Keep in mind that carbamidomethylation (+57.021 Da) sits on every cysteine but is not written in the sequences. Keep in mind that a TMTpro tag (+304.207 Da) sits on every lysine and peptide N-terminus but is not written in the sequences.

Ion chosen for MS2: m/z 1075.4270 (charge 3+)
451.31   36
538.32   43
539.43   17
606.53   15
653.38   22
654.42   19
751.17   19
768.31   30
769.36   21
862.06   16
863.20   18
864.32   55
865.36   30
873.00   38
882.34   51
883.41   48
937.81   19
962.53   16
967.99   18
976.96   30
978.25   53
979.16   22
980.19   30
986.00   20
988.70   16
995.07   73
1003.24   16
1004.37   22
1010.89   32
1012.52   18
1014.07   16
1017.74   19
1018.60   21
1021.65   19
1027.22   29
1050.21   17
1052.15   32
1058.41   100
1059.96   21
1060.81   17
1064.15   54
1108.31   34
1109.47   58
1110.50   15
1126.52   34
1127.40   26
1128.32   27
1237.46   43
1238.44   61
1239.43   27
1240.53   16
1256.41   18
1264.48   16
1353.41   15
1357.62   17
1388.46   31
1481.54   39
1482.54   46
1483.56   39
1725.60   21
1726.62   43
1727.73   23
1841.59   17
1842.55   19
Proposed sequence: EGDEEDEEDEDEDEEDENDDSK
Confidence in the match: 0.99
Modified residues: only the fixed ones | Monoisotopic mass: 3223.2577 Da | Error: +0.5 ppm | Intensity explained: 37% | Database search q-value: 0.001 | Protein match: Transcriptional regulator ATRX (Atrx, Q61687) | Taxon: Mus musculus | Residues the ladder does not order: E1-E5, D6-E7, D9-E10, D11-E12, D13-E15, D16-E17
Peak annotations: 451.31 [y1], 538.32 [y2], 653.38 [y3], 768.31 [y4], 882.34 [y5], 1126.52 [y7], 864.32 [b5], 1108.31 [b7], 1237.46 [b8], 1481.54 [b10], 1725.60 [b12], 1109.47 [y7-NH3], 1238.44 [y8-NH3], 1482.54 [y10-NH3], 539.43 [y2 iso1], 1110.50 [y7-NH3 iso1], 1127.40 [y7 iso1], 1239.43 [y8-NH3 iso1], 1483.56 [y10-NH3 iso1]

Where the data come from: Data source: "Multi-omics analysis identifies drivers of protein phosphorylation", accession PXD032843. Sample origin: Mus musculus. Experimental condition: strain: Collaborative Cross strains (mixed in multiplex); material: kidney; treatment: fasted 6 hours; extract: Fe-NTA phosphopeptide enrichment; multiplexed samples: male and female mice of 58 Collaborative Cross strains plus pooled reference. Protein digestion was performed with trypsin. For these spectra the fragmentation method was CID. Fragment m/z values are accurate only to about 0.5.